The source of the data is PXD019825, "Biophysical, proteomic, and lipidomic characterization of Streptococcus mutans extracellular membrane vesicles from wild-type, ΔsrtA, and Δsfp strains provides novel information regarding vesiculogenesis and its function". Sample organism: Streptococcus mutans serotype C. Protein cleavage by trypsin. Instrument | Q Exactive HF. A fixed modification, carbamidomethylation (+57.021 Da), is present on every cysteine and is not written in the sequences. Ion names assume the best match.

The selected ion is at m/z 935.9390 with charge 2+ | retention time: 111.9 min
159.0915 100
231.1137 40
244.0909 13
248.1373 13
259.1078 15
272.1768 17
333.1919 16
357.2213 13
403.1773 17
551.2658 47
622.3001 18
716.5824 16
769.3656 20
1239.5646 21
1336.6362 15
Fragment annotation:
333.1919 y2+ +WK
551.2658 y4+ +SM
622.3001 y5+ +A
769.3656 y6+ +F
1239.5646 y10+
259.1078 b2-NH3+
248.1373 a2+
244.0909 EN internal
159.0915 imm(W)
Sequences that fit:
1. QFENLNDQLFASMWK | 0.90
Mods: none
Precursor error: -4.6 ppm
Cleavages seen: 5 of 14
Measured neutral mass: 1869.863 Da